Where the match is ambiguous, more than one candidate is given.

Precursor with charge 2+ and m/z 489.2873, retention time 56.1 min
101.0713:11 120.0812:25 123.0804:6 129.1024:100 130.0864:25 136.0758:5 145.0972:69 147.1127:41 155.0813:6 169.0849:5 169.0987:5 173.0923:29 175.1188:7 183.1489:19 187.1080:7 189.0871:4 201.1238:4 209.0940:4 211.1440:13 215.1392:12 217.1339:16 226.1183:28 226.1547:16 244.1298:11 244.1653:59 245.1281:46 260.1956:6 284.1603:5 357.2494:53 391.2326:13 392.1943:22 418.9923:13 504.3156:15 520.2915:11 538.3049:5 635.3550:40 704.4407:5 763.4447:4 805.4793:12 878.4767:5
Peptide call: TATSIFPIK (prob. 99%)
Molecular formula: C46H76N10O13
Theoretical neutral mass: 976.5593 Da
Mass error: +0.7 ppm
Bonds covered: 6 of 8
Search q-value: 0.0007
Protein: Small ribosomal subunit protein eS1 (PHATRDRAFT_17545, B7FPM3)
Identified fragments: y(1)-H2O 129.1024; a(2) 145.0972; y(3) 357.2494; y(1) 147.1127; b(2) 173.0923; immonium F 120.0812; y(1)-NH3 130.0864; y(4) 504.3156; y(7) 805.4793; b(2)-H2O 155.0813; y(2) 260.1956; y(6) 704.4407

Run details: The sample was sourced from Phaeodactylum tricornutum. Sample details: strain: Pt1 CCMP2561; material: cells; time: 7 days. Digestion: trypsin. The measurements used Q Exactive HF as the mass spectrometer and HCD for fragmentation.